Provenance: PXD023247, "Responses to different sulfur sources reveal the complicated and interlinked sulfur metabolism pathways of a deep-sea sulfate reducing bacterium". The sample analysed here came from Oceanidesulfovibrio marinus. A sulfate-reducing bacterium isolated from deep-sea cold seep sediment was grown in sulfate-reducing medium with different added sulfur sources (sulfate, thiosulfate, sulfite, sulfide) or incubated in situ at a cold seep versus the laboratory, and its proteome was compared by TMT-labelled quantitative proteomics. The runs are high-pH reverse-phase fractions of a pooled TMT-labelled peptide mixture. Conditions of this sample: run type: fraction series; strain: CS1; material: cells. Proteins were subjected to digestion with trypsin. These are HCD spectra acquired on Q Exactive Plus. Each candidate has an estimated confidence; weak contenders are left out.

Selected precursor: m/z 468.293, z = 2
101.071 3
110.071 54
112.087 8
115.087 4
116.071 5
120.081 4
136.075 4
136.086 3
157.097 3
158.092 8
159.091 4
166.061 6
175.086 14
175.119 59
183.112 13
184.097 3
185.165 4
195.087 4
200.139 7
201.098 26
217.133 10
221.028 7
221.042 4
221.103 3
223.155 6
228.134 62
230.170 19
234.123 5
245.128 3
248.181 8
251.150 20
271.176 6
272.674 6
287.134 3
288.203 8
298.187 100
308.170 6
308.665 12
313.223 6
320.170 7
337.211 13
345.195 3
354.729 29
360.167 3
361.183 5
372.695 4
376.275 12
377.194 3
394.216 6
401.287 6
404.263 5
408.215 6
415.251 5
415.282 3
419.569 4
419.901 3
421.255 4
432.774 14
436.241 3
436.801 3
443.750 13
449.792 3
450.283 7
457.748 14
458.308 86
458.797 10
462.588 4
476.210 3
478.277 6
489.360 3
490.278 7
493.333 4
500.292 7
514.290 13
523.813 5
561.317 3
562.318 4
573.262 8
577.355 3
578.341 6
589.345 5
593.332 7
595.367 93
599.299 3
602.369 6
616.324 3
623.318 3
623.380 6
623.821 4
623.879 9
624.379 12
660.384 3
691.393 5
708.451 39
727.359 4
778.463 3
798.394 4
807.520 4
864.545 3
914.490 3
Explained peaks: 175.119 = y1 +R, 288.203 = y2 +L, 401.287 = y3 +L, 458.308 = y4 +G, 595.367 = y5 +H, 298.187 = y5^2+, 708.451 = y6 +L, 354.729 = y6^2+, 807.520 = y7 +V, 404.263 = y7^2+, 864.545 = y8 +G, 432.774 = y8^2+, 228.134 = b3 +AGV, 478.277 = b5 +LH, 158.092 = y1-NH3, 271.176 = y2-NH3, 578.341 = y5-NH3, 101.071 = a2, 200.139 = a3, 450.283 = a5, 157.097 = GV internal, 195.087 = HG internal, 223.155 = LH-CO internal, 251.150 = LH internal, 308.170 = LHG internal, 421.255 = LHGL internal, 110.071 = immonium H, 112.087 = immonium R-NH3
First choice: AGVLHGLLR
Confidence: 99%
Modified residues: none
Formula: C42H74N14O10
Monoisotopic mass: 934.5712 Da
Intensity explained: 60%
Source protein: Threonine--tRNA ligase (thrS, A0ABX6NJM7)
Protein positions: 366-374
Order not shown by the fragments: none